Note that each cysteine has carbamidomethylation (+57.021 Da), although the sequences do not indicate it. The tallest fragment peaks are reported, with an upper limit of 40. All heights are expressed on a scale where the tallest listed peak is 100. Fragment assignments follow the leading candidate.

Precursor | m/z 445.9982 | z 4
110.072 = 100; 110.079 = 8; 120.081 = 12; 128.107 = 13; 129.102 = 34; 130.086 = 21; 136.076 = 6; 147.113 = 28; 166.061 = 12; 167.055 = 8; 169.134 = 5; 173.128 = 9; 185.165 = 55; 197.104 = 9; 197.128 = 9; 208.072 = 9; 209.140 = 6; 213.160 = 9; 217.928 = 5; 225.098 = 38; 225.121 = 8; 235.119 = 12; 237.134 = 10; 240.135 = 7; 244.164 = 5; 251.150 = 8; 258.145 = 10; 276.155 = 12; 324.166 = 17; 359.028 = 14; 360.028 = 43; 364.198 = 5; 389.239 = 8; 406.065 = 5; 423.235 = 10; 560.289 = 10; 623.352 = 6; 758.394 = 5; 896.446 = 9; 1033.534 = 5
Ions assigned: 110.072 is Imm-H, 129.102 is y1-H2O+, 130.086 is y1-NH3+, 147.113 is y1+, 185.165 is a2+, 197.104 is int SH-CO, 209.140 is int HV-CO, 213.160 is b2+, 225.098 is int SH, 235.119 is int PH, 237.134 is int HV, 251.150 is int HL, 258.145 is y2-H2O+, 276.155 is y2+, 324.166 is int SHV, 389.239 is y3+, 423.235 is int SHVV, 623.352 is y5+, 896.446 is y8+
Peptide candidates:
- VISHVVHLGDTPHLEK [high]
Modified residues: none
Chemical formula: C80H129N23O23
Calculated mass: 1779.9632 Da
Error: +0.3 ppm
Matched intensity: 67%
Backbone bonds with an ion: 6 of 15
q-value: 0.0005
Observed mass: 1779.964 Da
Residues whose order the peaks leave open: V1-I2, S3-L8, G9-T11, P12-H13

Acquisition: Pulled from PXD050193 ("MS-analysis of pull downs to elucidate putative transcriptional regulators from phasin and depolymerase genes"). The material is from Cupriavidus necator H16. Protein digestion was performed with trypsin. Recorded on Q Exactive HF. These are deconvoluted peaks, so an ion of higher charge, the precursor included, can appear at its 1+ m/z.